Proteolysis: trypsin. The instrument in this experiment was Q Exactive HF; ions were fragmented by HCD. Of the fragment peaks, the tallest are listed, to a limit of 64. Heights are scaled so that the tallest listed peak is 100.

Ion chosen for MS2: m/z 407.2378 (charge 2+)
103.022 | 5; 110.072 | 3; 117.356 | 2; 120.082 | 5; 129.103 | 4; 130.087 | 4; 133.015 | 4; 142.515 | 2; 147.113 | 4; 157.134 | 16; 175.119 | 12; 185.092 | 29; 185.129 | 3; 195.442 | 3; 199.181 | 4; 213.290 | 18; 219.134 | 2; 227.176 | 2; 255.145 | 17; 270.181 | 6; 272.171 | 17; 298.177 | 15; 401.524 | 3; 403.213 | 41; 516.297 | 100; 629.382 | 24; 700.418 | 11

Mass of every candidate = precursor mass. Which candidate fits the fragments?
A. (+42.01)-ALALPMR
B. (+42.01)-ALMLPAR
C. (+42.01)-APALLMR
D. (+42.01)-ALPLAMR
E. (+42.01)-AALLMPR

The answer is E. b and y ions that find a matching peak: 5 for A, 2 for B, 2 for C, 2 for D and 8 for E.

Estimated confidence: 99%
Explained peaks:
175.119: y1
272.171: y2
403.213: y3
516.297: y4
629.382: y5
700.418: y6
185.092: b2
298.177: b3
255.145: y2-NH3
270.181: a3
157.134: int(AL-CO)
185.129: int(AL)
199.181: int(LL-CO)
227.176: int(LL)